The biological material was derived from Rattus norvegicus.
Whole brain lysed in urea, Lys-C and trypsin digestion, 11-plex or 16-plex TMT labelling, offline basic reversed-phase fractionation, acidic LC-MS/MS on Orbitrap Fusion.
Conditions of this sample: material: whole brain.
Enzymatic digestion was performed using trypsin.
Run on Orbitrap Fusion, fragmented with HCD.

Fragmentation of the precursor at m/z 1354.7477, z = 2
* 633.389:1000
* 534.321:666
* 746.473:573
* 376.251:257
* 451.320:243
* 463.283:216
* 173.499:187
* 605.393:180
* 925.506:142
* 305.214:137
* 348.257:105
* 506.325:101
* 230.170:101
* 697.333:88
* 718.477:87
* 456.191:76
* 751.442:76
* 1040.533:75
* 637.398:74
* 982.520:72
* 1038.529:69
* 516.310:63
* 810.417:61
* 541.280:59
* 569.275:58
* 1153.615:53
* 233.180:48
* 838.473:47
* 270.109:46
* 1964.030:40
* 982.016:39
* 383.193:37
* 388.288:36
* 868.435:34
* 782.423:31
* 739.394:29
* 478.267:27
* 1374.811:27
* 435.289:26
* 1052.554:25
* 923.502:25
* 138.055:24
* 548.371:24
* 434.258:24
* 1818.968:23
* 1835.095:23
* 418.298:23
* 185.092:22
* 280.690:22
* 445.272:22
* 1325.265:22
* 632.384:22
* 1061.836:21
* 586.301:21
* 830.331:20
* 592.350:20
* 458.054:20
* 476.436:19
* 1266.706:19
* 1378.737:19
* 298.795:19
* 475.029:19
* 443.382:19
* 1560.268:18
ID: (+304.21)-ASAVLPPTC(+57.02)IQLLDSSNWK(+304.21)
ID confidence: 0.99
Other possibilities: none
Molecular formula: C109[13C]14H200N26[15N]4O35S; Monoisotopic mass: 2707.4864 Da; Matched intensity: 77%; Cleavages seen: 13 of 18; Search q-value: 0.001; Protein's organism: Rattus norvegicus; Precursor neutral mass: 2707.481 Da
Assigned peaks: intact tag = 305.214, a1 = 348.257, b1 = 376.251, a2 = 435.289, b2-H2O = 445.272, y1 = 451.320, int(PPTC(+57.02)) = 456.191, b2 = 463.283, a3 = 506.325, b3-H2O = 516.310, b3 = 534.321, int(PPTC(+57.02)I) = 569.275, a4 = 605.393, b4 = 633.389, y2 = 637.398, int(PPTC(+57.02)IQ) = 697.333, a5 = 718.477, b5 = 746.473, y3 = 751.442, y4 = 838.473, y5 = 925.506, y14(2+) = 982.016, y14(2+) iso1 = 982.520, y6 = 1040.533, y7 = 1153.615, y8 = 1266.706